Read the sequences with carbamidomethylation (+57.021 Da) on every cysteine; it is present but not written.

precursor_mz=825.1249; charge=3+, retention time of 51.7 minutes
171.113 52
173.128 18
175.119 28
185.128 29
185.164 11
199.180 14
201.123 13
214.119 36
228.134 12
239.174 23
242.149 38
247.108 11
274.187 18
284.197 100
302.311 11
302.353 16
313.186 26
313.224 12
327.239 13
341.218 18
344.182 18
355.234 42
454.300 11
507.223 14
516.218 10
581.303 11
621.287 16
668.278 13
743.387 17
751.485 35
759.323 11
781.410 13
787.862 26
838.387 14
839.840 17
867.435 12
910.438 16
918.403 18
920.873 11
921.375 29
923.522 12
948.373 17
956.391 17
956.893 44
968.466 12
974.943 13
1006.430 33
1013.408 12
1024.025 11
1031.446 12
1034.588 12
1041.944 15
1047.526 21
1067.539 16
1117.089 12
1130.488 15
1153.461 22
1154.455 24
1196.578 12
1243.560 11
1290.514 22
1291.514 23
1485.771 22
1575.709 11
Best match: ISHVSTGGGASLELLQGDPLPGVIR (0.90)
Peak annotations: 751.485 y7 | 175.119 y1 | 173.128 a2 | 1067.539 b12 | 201.123 b2 | 923.522 y9 | 867.435 b10 | 1196.578 b13

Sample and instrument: The sample derives from Giardia duodenalis assemblage B. Sample details: strain: WBC6; material: trophozoites; genotype: wild type (untransfected); medium: modified TYI-S-33. The peptides come from proteins digested with trypsin. Fragmentation by HCD; spectra measured on Q Exactive HF.